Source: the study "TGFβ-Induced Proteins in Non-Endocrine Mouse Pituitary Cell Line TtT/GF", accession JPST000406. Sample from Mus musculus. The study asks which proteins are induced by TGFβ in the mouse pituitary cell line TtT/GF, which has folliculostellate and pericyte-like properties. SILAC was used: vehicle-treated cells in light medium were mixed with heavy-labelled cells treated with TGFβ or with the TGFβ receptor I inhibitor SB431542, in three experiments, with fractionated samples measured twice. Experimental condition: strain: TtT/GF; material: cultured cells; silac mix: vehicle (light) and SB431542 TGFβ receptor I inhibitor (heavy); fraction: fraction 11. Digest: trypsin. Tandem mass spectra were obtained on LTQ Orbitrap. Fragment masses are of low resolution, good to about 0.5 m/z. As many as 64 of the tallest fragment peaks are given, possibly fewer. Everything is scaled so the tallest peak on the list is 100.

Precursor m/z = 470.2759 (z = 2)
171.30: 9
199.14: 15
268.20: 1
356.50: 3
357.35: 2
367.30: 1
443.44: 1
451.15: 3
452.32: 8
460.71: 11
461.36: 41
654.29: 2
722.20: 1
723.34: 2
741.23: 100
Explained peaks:
- a2, 171.30
- b2, 199.14
- y3, 367.30
- p-H2O²⁺, 461.36
- y7-H2O, 723.34
- y7, 741.23
Rank 1: VVSSSIVDK[+6.0201] (99%)
Formula: C34[13C]6H72N10O15; Theoretical neutral mass: 938.5380 Da; Precursor mass error: -0.8 ppm; Matched intensity: 84%; Cleavages seen: 2 of 8; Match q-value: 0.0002; Protein match: 26S proteasome regulatory subunit 10B (Psmc6, P62334); Protein positions: 198-206; Taxon: Mus musculus; Stretches of unproven order: S3-I6, V7-K9